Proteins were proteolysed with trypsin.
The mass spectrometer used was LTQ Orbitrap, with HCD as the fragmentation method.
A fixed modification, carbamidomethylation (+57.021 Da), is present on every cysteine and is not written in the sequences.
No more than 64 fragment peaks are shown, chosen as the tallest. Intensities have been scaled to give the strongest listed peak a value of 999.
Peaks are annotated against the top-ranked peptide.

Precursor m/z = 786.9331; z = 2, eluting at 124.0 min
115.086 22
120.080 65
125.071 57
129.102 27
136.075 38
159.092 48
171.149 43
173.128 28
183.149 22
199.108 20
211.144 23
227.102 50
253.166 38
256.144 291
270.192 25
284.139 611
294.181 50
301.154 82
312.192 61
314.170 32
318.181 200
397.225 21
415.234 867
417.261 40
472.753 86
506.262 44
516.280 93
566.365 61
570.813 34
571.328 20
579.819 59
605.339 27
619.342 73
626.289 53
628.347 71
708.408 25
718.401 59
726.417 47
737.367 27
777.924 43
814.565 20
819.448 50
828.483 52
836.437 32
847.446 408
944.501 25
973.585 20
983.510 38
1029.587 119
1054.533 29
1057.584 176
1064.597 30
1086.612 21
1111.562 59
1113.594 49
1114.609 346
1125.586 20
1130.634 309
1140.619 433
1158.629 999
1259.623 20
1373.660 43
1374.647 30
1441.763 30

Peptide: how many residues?
The peptide has 13 residues.

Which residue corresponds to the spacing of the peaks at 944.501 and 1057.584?
Observed difference: 113.083. Matching residue: leucine or isoleucine (L/I). Residue mass: 113.084.

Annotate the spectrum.
immonium F 120.080
immonium W 159.092
int(PL-28) 183.149
int(TP) 199.108
int(PL) 211.144
int(EP) 227.102
b2-17 253.166
int(PW-28) 256.144
b2 270.192
int(PW) 284.139
int(PLT-18) 294.181
int(PLT) 312.192
y2 318.181
y3-18 397.225
y3 415.234
b3 417.261
b8^2+ 472.753
y4 516.280
b10-18^2+ 570.813
b10^2+ 579.819
b11-18^2+ 619.342
b11^2+ 628.347
y6-18 708.408
b6 718.401
y6 726.417
precursor-18^2+ 777.924
a7 819.448
b7 847.446
b8 944.501
a9 1029.587
b9 1057.584
a10 1130.634
b10-18 1140.619
b10 1158.629
b12 1441.763

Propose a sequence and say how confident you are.
IRFPGFEPLTPWI (very strong, 99%)

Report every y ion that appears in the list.
y2, y3, y4 and y6.